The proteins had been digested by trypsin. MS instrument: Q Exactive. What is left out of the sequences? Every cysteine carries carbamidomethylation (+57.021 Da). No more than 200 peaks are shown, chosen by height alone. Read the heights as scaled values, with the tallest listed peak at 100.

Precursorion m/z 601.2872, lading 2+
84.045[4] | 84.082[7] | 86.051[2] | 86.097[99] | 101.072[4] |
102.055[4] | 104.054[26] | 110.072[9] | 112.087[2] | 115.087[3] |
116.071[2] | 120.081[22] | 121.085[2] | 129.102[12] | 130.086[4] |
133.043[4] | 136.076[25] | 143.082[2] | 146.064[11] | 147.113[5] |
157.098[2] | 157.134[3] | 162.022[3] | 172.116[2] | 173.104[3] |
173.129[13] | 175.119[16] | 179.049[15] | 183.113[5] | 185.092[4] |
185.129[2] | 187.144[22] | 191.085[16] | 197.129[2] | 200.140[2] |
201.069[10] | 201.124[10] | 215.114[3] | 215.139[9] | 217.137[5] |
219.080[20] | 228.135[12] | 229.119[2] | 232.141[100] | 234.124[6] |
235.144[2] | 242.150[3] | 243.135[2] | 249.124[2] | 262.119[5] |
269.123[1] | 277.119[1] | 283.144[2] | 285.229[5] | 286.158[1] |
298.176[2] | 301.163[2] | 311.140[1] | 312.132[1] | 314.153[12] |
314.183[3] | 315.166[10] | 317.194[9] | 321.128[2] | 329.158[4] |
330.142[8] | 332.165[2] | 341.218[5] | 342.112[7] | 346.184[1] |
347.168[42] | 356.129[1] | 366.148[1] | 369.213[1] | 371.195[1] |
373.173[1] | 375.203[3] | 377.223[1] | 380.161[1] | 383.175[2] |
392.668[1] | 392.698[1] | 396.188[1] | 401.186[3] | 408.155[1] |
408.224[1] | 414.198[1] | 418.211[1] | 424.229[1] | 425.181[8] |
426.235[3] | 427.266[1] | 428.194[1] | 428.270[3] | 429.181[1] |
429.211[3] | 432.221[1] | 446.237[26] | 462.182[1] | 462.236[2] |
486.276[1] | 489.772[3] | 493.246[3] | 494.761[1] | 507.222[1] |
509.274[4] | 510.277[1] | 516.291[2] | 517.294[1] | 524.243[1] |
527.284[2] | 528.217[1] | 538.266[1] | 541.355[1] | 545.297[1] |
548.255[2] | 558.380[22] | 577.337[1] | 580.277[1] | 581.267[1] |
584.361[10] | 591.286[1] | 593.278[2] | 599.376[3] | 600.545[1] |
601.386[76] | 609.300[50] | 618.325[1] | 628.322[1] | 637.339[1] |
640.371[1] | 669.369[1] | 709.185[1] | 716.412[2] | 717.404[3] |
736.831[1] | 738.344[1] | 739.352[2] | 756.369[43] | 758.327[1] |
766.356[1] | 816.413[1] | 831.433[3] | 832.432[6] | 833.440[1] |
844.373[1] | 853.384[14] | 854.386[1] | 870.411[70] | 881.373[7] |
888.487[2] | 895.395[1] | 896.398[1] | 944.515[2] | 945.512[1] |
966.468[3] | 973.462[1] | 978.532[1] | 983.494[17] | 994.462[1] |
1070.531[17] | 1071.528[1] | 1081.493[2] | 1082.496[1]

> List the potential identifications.
1. MSINFYVN[Deamidated]GR, probability 99%

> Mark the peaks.
175.119 [y1], 232.141 [y2], 347.168 [y3], 446.237 [y4], 609.300 [y5], 756.369 [y6], 870.411 [y7], 983.494 [y8], 1070.531 [y9], 219.080 [b2], 332.165 [b3], 593.278 [b5], 215.114 [y2-NH3], 329.158 [y3-H2O], 330.142 [y3-NH3], 429.211 [y4-NH3], 853.384 [y7-NH3], 966.468 [y8-NH3], 201.069 [b2-H2O], 314.153 [b3-H2O], 428.194 [b4-H2O], 429.181 [b4-NH3], 191.085 [a2], 173.129 [int SI-CO], 183.113 [int SI-H2O], 200.140 [int IN-CO], 201.124 [int SI], 228.135 [int IN], 234.124 [int NF-CO], 262.119 [int NF], 283.144 [int FY-CO], 311.140 [int FY], 315.166 [int SIN], 375.203 [int INF], 425.181 [int NFY], 462.236 [int SINF], 538.266 [int INFY], 86.097 [imm(L/I)], 104.054 [imm(M)], 112.087 [imm(R-NH3)], 120.081 [imm(F)], 136.076 [imm(Y)], 121.085 [imm(F) isotope], 854.386 [y7-NH3 isotope], 1071.528 [y9 isotope]

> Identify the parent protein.
Outer membrane protein beta-barrel domain-containing protein (TPHV1_70042, A0A0B7GWW7, Treponema phagedenis), residues 147 to 156 (other genes whose proteins hold it: 1).